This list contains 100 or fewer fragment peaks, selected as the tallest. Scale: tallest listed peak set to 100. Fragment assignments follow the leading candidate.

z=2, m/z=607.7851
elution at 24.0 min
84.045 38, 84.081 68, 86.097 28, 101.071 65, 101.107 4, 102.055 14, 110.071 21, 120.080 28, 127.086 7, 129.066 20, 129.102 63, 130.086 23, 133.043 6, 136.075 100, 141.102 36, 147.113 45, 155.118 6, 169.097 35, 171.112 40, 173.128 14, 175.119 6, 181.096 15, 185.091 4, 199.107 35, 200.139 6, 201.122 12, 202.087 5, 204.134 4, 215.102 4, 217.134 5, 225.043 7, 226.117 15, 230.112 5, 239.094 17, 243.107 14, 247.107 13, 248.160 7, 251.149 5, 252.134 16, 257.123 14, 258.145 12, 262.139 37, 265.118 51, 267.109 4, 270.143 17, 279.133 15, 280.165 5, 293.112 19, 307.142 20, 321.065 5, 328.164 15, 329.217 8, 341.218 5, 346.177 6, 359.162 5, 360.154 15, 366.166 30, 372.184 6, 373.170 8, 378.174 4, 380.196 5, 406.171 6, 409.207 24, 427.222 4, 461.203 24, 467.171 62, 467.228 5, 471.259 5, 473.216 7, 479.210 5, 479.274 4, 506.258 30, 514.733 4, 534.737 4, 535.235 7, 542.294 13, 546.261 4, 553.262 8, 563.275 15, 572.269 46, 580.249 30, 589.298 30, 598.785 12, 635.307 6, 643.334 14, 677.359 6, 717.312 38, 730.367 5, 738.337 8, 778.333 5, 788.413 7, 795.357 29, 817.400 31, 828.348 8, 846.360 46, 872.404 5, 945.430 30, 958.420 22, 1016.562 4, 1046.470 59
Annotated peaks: y1 (147.113), y2 (307.142), y3 (467.171), y4 (580.249), y5 (717.312), y5^2 (359.162), y6 (846.360), y7 (945.430), y7^2 (473.216), y8 (1046.470), y9^2 (572.269), b2 (169.097), b3 (270.143), b6 (635.307), b9^2 (534.737), y1-H2O (129.102), y1-NH3 (130.086), y6-H2O (828.348), y8-H2O^2 (514.733), b3-H2O (252.134), a2 (141.102), precursor-H2O^2 (598.785), int(PTVEHI) (677.359), imm. E-H2O (84.045), imm. K-NH3 (84.081), imm. L/I (86.097), imm. K (101.107), imm. E (102.055), imm. H (110.071), imm. C(cam) (133.043)
Top hit: APTVEHIC[Carbamidomethyl]C[Carbamidomethyl]K (99%)
Error: -2.2 ppm; Intensity explained: 44%

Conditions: Sample species: Mytilus edulis. Sample details: material: digestive gland mitochondria; extract: phosphoprotein enrichment; treatment: hypoxia-reoxygenation (10 min anoxia, 15 min reoxygenation). Enzyme used for proteolysis: trypsin. Instrument used: Q Exactive.